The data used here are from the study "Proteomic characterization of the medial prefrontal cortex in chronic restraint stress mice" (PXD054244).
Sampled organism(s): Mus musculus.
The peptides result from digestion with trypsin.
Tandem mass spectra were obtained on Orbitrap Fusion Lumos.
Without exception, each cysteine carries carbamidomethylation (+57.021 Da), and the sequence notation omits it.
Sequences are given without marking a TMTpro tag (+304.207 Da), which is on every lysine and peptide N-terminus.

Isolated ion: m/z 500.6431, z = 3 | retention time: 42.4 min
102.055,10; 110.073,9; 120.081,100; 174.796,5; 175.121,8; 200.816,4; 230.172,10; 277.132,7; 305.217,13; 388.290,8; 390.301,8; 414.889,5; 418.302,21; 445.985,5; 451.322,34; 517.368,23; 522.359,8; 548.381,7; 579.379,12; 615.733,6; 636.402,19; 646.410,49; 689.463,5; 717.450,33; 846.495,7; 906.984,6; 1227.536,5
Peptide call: LVEAFGGAK (99%)
Chemical formula: C57[13C]14H116N12[15N]4O18
Mass error: +4.7 ppm
Explained intensity: 77%
Bond coverage: 8 of 8
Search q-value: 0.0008
Neutral mass: 1498.907 Da
Residues the ladder does not order: none
Annotated peaks: 120.081 is imm F; 646.410 is b3; 451.322 is y1; 717.450 is b4; 517.368 is b2; 418.302 is b1; 636.402 is y4; 305.217 is intact tag; 579.379 is y3; 102.055 is imm E; 522.359 is y2; 390.301 is a1